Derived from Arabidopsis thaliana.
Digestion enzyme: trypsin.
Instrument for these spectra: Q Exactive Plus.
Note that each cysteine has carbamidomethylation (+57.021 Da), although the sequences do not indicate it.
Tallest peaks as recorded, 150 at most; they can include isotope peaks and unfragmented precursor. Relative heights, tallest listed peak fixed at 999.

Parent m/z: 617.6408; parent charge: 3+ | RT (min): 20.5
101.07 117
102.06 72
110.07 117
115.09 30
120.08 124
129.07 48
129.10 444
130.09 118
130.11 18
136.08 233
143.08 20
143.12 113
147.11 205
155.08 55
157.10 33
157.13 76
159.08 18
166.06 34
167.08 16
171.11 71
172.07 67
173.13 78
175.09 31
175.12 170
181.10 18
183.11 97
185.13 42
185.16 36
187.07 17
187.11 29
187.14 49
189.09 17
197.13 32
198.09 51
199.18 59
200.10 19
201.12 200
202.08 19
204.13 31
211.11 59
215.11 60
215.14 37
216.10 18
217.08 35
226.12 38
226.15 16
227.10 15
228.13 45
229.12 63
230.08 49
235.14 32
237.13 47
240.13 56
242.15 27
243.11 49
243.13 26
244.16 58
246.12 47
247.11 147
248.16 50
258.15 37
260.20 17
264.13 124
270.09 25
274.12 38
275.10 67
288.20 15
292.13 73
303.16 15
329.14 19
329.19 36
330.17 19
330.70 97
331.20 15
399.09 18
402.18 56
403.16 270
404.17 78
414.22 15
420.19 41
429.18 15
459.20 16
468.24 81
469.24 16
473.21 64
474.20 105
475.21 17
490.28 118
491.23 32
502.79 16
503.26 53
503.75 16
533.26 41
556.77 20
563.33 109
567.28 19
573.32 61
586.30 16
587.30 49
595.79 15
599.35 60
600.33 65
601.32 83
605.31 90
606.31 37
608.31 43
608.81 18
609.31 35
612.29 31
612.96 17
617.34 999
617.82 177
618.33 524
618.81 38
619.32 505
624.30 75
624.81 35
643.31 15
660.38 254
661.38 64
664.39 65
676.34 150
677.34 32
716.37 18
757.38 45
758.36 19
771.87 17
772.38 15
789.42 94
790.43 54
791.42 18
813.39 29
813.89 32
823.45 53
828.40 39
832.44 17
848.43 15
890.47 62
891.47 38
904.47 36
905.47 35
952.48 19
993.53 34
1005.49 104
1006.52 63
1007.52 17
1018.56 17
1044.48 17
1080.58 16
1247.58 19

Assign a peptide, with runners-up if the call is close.
1) QYQALGGGAN(+0.98)TIAHGYTK (99%)

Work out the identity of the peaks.
a(1) = 101.07; imm(H) = 110.07; y(1)-H2O = 129.10; y(1)-NH3 = 130.09; y(1)-H2O+i = 130.11; imm(Y) = 136.08; y(1) = 147.11; internal GGG = 172.07; internal LGG = 228.13; internal ALG = 242.15; y(2) = 248.16; a(2) = 264.13; b(2)-H2O = 274.12; b(2)-NH3 = 275.10; b(2) = 292.13; y(5)^2 = 303.16; y(6)-NH3^2 = 330.17; b(3)-H2O = 402.18; b(3)-NH3 = 403.16; b(3)-NH3+i = 404.17; b(3) = 420.19; internal AHGY = 429.18; internal HGYT = 459.20; y(4) = 468.24; y(4)+i = 469.24; b(4)-H2O = 473.21; b(4)-NH3 = 474.20; b(4) = 491.23; y(9)^2 = 503.26; y(11)^2 = 567.28; b(5)-H2O = 586.30; y(5)-H2O = 587.30; y(12)^2 = 595.79; y(5) = 605.31; y(5)+i = 606.31; y(13)^2 = 624.30; y(13)^2+i = 624.81; b(6)-H2O = 643.31; y(6) = 676.34; y(6)+i = 677.34; y(15)^2 = 716.37; b(8)-H2O = 757.38; y(16)-NH3^2 = 771.87; y(16)-NH3^2+i = 772.38; y(7) = 789.42; y(7)+i = 790.43; b(9)-H2O = 828.40; y(8) = 890.47; y(8)+i = 891.47; y(9) = 1005.49; b(11)-H2O = 1044.48; y(13) = 1247.58